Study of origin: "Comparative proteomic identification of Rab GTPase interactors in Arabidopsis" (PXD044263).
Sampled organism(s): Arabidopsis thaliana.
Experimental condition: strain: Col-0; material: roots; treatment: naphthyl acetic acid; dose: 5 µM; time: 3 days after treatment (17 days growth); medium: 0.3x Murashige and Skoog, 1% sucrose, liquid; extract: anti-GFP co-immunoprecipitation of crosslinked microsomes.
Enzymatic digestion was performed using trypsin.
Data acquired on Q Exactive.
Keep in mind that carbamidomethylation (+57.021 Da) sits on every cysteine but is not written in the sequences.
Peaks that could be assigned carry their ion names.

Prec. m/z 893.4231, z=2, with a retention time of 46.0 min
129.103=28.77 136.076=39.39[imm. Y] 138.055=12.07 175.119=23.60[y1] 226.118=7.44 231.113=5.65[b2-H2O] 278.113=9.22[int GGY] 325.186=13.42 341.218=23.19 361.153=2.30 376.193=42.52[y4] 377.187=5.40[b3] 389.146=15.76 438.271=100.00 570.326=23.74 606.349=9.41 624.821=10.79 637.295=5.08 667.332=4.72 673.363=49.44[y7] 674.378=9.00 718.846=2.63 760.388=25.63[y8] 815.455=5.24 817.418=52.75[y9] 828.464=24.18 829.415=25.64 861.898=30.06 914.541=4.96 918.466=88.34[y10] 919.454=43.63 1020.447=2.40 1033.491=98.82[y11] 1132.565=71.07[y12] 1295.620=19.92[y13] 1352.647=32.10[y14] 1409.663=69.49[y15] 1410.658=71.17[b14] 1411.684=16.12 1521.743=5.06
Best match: FTQGGYVDTGSPTVGSGR
Probability: 99%
Mods: none
Molecular formula: C76H116N22O28
Calculated monoisotopic mass: 1784.8329 Da
Error: -0.7 ppm
Matched intensity: 62%
Bond coverage: 11 of 17
Protein match: (thale cress) hypothetical protein (At2g45200, A0A178VWX1)
Taxon: Arabidopsis thaliana